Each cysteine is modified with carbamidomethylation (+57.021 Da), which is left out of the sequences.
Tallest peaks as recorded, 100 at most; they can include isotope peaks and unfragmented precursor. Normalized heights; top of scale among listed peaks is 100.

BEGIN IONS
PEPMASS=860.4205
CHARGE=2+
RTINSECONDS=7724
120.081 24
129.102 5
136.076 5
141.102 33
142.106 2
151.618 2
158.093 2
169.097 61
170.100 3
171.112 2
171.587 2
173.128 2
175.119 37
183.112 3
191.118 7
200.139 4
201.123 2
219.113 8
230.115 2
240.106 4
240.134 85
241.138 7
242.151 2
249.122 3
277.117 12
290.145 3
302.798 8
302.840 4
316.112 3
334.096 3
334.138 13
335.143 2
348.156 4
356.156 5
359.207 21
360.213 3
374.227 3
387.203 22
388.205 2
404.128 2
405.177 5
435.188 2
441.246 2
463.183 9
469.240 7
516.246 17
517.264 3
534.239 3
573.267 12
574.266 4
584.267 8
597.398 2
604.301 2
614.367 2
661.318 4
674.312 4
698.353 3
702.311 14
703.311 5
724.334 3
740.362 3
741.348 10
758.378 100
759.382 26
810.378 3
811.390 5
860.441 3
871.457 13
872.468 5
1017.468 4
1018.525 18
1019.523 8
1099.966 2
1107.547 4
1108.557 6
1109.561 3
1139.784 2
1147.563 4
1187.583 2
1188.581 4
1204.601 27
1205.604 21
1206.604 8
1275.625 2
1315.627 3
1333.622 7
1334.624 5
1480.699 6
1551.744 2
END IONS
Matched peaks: 175.119 y1, 290.145 y2, 517.264 y4, 604.301 y5, 661.318 y6, 758.378 y7, 871.457 y8, 1018.525 y9, 1147.563 y10, 1204.601 y11, 1333.622 y12, 1480.699 y13, 1551.744 y14, 169.097 b2, 240.134 b3, 387.203 b4, 516.246 b5, 573.267 b6, 702.311 b7, 158.093 y1-17, 740.362 y7-18, 741.348 y7-17, 1187.583 y11-17, 1315.627 y12-18, 141.102 a2, 359.207 a4, 674.312 a7, 191.118 int AF-28, 219.113 int AF, 249.122 int FE-28, 277.117 int FE, 316.112 int EGE, 334.138 int FEG, 348.156 int AFE, 356.156 int PGSN, 405.177 int AFEG, 463.183 int FEGE, 469.240 int PGSNI, 584.267 int PGSNID, 120.081 immonium F, 142.106 a2 13C, 170.100 b2 13C, 241.138 b3 13C, 335.143 int FEG 13C, 360.213 a4 13C, 388.205 b4 13C, 574.266 b6 13C, 703.311 b7 13C, 759.382 y7 13C, 872.468 y8 13C, 1019.523 y9 13C, 1205.604 y11 13C, 1206.604 y11 13C2, 1334.624 y12 13C
Candidates:
* [Delta:H(2)C(2)]-AAAFEGEFIPGSNIDR (prob. 90%)
PTMs: an acetaldehyde adduct on the N-terminus | Calculated mass: 1718.8264 Da | Share of listed intensity explained: 86% | Backbone bonds with an ion: 13 of 15 | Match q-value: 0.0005 | Protein: Large ribosomal subunit protein uL10 (rplJ, B4EYV1) | Position in protein: 110-125 | Measured neutral mass: 1718.826 Da

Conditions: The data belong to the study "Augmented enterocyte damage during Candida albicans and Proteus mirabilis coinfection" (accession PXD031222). Species in the dataset: Candida albicans and Proteus mirabilis HI4320. The sample: strain: HI4320; medium: KBM cell culture medium; treatment: none (unconditioned medium); time: 5 h. The enzyme used for digestion was trypsin. The instrument was Q Exactive HF.